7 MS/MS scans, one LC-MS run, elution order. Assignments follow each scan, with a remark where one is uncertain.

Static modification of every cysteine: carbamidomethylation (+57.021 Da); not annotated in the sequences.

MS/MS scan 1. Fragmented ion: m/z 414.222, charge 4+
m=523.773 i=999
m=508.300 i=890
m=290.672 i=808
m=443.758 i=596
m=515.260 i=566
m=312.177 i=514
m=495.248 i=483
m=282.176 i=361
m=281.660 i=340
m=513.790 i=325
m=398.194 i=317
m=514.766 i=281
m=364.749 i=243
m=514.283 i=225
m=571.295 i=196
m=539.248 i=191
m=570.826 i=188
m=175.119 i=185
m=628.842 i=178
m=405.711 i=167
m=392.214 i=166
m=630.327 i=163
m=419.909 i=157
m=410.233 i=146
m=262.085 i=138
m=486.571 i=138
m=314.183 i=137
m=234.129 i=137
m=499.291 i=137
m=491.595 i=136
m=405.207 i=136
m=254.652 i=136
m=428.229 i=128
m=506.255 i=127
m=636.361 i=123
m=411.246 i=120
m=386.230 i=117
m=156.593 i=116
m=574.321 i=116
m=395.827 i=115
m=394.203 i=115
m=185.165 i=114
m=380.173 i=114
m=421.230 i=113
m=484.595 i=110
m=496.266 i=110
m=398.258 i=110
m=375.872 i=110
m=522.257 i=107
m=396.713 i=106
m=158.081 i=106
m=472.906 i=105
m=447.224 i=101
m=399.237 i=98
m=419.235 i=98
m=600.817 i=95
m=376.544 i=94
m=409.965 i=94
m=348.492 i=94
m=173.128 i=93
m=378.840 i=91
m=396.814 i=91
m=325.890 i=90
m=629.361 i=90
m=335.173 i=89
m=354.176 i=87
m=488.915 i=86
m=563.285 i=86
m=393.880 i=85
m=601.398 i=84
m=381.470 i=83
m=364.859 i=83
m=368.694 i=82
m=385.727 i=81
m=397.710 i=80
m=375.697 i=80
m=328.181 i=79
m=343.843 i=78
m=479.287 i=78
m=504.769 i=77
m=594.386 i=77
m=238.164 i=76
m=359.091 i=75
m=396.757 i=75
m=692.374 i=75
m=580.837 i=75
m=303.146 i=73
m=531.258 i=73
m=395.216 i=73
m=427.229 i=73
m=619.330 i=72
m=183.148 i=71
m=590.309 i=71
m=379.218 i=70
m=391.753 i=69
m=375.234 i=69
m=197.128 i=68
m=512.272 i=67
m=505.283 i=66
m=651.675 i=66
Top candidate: not identified

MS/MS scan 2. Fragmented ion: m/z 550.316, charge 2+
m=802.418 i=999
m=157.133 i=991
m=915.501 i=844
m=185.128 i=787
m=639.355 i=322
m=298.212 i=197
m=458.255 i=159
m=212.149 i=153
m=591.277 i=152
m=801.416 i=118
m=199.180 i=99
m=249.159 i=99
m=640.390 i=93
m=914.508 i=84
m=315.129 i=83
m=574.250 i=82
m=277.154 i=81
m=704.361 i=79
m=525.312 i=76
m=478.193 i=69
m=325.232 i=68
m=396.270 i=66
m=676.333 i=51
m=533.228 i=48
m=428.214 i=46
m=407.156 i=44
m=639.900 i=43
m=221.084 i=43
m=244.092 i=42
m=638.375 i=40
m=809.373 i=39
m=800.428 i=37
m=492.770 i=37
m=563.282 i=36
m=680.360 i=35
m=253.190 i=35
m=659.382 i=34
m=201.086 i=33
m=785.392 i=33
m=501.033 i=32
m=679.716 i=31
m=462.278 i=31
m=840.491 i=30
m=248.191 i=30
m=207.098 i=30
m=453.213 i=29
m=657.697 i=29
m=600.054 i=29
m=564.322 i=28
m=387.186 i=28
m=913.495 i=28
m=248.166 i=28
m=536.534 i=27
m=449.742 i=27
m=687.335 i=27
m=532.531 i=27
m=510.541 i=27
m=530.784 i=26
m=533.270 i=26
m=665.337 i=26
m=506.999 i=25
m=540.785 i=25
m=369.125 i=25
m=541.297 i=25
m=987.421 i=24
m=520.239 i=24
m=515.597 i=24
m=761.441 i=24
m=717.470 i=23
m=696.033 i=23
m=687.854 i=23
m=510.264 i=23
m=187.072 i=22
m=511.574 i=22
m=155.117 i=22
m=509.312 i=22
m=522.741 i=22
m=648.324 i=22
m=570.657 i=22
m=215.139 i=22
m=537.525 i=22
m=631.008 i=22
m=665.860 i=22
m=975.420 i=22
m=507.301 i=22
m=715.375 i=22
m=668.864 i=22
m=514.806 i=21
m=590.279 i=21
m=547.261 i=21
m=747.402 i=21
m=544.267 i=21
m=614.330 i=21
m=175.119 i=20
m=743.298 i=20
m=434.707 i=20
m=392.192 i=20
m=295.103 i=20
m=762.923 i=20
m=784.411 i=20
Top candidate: no peptide assigned

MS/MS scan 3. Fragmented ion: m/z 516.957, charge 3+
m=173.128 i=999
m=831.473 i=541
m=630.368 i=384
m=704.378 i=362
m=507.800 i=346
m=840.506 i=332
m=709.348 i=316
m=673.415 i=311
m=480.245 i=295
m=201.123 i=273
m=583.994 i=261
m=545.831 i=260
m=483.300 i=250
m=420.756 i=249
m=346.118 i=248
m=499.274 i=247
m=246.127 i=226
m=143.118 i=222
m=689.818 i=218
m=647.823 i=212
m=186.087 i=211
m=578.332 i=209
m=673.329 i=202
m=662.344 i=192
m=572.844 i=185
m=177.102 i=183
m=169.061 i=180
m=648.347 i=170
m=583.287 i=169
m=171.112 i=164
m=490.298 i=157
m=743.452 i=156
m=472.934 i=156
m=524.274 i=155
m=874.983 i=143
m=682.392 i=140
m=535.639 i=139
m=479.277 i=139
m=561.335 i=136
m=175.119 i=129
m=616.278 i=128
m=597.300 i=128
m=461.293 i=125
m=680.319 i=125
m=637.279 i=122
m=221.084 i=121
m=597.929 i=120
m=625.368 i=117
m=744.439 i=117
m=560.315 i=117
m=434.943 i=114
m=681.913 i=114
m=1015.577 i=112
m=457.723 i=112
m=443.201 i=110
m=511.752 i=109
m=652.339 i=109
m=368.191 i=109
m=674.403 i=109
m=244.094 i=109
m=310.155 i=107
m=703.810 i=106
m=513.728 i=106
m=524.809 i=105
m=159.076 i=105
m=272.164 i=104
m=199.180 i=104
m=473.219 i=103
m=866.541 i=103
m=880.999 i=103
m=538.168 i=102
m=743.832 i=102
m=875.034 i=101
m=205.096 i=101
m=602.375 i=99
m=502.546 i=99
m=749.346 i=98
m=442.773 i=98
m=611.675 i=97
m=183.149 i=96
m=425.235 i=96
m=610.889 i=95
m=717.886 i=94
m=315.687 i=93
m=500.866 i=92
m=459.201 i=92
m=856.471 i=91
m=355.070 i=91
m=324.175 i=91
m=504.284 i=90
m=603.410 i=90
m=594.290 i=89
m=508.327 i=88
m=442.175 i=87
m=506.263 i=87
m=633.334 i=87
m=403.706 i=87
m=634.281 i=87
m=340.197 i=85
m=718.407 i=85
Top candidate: unidentified

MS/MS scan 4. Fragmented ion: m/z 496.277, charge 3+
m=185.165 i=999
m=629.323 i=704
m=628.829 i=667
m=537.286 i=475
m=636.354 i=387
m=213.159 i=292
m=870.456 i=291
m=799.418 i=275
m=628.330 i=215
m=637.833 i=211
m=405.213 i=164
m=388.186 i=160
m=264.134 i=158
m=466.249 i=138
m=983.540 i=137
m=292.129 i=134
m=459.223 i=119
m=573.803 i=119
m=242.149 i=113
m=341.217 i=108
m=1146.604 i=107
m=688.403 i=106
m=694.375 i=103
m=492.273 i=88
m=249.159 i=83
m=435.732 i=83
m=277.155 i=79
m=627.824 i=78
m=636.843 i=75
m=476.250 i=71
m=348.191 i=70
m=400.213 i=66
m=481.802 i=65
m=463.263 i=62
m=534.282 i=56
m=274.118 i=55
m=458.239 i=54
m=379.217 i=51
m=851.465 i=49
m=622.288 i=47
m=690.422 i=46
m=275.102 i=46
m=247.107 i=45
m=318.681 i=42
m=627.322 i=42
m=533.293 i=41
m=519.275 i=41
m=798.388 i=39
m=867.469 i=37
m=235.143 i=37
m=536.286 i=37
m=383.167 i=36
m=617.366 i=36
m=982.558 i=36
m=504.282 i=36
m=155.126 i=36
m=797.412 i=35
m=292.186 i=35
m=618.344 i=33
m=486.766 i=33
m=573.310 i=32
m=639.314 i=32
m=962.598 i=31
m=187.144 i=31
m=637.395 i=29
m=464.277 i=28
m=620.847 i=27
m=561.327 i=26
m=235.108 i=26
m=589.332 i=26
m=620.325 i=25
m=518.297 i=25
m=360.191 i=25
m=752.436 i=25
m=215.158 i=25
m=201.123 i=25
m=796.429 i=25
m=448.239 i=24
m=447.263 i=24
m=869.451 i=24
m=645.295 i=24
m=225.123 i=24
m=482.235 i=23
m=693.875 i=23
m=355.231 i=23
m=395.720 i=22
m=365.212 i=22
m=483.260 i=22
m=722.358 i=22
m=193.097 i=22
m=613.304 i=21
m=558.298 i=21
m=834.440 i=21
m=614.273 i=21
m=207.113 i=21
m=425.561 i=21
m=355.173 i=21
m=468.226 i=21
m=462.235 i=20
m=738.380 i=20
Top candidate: no confident match

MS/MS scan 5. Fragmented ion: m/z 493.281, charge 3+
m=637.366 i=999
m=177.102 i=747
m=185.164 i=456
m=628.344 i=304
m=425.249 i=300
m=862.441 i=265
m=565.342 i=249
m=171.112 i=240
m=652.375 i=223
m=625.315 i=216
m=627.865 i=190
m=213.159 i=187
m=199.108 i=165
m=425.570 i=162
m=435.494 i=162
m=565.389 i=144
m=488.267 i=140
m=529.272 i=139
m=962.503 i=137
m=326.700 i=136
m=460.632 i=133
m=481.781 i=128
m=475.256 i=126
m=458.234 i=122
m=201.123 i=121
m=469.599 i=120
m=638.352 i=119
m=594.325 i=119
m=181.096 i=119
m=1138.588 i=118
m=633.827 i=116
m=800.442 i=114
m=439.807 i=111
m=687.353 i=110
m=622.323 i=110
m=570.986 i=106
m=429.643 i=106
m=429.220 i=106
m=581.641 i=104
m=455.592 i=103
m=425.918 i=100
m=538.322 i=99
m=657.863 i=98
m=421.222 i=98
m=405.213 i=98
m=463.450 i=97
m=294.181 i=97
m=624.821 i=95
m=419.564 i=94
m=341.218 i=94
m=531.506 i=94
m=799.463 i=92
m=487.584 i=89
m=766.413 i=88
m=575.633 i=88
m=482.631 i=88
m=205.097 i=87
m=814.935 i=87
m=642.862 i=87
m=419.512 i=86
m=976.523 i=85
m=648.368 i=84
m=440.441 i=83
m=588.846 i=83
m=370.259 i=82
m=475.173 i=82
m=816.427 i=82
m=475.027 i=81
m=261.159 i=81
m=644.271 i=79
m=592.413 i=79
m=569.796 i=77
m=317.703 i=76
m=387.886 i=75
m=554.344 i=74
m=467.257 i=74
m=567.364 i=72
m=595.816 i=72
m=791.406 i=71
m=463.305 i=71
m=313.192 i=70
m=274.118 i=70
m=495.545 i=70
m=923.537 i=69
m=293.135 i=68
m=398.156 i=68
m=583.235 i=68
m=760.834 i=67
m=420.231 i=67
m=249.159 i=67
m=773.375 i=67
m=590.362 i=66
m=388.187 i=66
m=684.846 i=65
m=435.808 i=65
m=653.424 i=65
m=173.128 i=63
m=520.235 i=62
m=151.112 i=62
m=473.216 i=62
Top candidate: GFPTIYFSPANK[Label:2H(4)]K[Label:2H(4)] (55%)
Interpreted peaks:
mz,ion
177.102,a2
205.097,b2
425.249,y11+++
481.781,y8++
538.322,y9++
565.389,y5
588.846,y10++

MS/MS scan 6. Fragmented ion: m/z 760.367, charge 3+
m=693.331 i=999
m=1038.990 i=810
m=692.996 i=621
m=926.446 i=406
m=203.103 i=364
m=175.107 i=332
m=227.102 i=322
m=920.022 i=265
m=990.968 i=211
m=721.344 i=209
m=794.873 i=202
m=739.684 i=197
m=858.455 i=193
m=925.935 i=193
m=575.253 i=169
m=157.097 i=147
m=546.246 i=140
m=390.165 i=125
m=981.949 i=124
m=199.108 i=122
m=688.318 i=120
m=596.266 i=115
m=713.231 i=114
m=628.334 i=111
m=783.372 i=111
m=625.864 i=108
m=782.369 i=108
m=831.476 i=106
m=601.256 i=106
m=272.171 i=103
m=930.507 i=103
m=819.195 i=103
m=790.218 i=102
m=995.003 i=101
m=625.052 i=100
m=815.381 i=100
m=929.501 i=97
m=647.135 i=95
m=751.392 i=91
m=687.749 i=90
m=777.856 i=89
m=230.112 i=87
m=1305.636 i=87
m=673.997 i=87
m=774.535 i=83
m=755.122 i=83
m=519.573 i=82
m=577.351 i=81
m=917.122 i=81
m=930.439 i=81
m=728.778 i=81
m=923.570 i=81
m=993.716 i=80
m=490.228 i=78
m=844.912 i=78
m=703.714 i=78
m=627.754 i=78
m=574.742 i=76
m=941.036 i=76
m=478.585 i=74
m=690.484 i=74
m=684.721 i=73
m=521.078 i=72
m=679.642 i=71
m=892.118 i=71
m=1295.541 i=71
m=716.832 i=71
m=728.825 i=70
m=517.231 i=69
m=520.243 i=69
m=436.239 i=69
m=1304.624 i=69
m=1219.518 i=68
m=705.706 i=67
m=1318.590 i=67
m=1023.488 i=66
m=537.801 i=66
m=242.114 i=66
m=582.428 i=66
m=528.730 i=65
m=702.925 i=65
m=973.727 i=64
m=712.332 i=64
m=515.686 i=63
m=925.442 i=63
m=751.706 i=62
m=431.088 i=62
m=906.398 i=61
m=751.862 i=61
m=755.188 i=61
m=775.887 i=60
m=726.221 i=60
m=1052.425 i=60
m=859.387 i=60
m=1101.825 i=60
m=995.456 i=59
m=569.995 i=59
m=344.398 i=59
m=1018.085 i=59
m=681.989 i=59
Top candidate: TTPEYVFHCQSAVMSATFAK[Label:2H(4)] (70%)
Interpreted peaks:
mz,ion
175.107,a2
203.103,b2
390.165,int. PEY
692.996,y18+++
693.331,y18+++ isotope
712.332,y13-H2O++
721.344,y13++
794.873,y14++
858.455,y8
925.935,y16++
929.501,y9
930.507,y9 isotope
981.949,y17-NH3++
1038.990,y18++
1304.624,y12
1305.636,y12 isotope

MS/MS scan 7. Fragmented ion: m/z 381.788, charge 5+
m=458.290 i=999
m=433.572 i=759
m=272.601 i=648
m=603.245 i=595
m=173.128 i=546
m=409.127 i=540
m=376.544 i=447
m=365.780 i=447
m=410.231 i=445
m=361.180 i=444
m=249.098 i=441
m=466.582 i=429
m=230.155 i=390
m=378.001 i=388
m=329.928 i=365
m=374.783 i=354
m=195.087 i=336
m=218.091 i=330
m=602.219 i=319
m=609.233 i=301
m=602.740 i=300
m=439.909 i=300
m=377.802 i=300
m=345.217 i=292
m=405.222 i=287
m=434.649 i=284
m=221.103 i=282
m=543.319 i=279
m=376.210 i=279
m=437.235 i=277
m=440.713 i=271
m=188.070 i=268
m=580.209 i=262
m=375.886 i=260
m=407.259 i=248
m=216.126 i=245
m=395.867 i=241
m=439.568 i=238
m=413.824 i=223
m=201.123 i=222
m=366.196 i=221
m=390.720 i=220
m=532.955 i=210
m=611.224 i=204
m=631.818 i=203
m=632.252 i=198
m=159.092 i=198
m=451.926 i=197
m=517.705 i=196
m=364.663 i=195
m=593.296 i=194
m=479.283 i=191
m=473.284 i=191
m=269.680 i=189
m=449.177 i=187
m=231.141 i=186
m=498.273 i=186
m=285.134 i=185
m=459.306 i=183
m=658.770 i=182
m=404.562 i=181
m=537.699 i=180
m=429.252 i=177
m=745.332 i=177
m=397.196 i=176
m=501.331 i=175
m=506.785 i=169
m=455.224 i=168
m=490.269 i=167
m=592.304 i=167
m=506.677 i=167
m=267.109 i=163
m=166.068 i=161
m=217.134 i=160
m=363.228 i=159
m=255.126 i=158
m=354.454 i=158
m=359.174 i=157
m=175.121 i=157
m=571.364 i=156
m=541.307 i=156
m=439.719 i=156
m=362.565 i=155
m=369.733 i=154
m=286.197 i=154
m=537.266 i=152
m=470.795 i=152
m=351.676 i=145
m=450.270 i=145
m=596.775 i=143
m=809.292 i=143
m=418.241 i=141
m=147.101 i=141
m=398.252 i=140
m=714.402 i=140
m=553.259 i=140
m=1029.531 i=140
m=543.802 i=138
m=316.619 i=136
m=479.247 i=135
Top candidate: EHCYSFHMELLLGHK[Label:2H(4)] (55%)
Interpreted peaks:
mz,ion
249.098,b2-H2O
267.109,b2
286.197,y5++
345.217,y3
398.252,y7-H2O++
407.259,y7++
409.127,b3-H2O
410.231,y10+++
537.699,b8-H2O++
541.307,y9++
602.219,b9-H2O++
611.224,b9++

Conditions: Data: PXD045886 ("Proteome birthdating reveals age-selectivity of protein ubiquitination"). Sample origin: Homo sapiens. The study develops proteome birthdating, which barcodes proteins by their time of synthesis with NeuCode isotopic lysine labels, to measure turnover and the age distribution of ubiquitinated proteins in human cells. These two runs are vehicle (DMSO) treated replicates. Cell lysis in urea, trypsin or Lys-C digestion (S-Trap), optional Ke-GG antibody enrichment of ubiquitin remnant peptides or high-pH StageTip fractionation; nanoLC C18 120 min gradient on Orbitrap Fusion Lumos, DDA with 500K MS1 for NeuCode quantification. The sample: treatment: vehicle (DMSO). The peptides result from digestion with trypsin. The instrument was Orbitrap Fusion Lumos, and the fragmentation method was HCD.